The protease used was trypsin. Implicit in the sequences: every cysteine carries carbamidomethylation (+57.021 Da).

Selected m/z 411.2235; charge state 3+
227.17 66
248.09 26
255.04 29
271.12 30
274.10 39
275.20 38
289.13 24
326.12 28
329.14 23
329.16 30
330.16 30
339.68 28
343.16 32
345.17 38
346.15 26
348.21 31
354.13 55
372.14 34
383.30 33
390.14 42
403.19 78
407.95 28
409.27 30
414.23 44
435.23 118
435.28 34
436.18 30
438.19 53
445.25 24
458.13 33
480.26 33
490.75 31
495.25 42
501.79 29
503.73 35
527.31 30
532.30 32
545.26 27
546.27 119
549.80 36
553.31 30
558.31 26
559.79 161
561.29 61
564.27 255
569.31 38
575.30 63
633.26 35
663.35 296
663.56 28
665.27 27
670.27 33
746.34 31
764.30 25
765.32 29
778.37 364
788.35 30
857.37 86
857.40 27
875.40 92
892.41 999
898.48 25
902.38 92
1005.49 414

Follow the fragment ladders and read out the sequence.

The precursor m/z of 411.2235 at charge 3+ translates to a neutral mass of 1230.649 Da.

The y ions, taken from the C-terminus, build up from water plus a proton (19.018):
y2 275.20: +256.18 = possibly K + K
y3 435.23: +160.03 = C(+57.02)
y4 564.27: +129.04 = E
y5 663.35: +99.08 = V
y6 778.37: +115.02 = D
y7 892.41: +114.04 = N
y8 1005.49: +113.08 = L/I
Subtracting the last y ion from MH+: 226.17 = possibly L/I + L/I

So far the sequence reads [226.17]LNDVEC[256.18], with masses in place of the unread parts. Leu and Ile weigh the same, so both are written L.

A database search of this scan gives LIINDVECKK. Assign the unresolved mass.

- LI: calculated 226.168, observed 226.17
- KK: calculated 256.190, observed 256.18
The whole peptide comes to 1230.664 Da, against 1230.649 measured.

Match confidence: almost certain, 99%
Fragment matches:
y7	892.41
y8	1005.49
y6	778.37
y5	663.35
y4	564.27
y9^2+	559.79
y4-18	546.27
y3	435.23
y7-17	875.40
b2	227.17
y7-17^2+	438.19
y2	275.20
internal IND	343.16
internal CK	289.13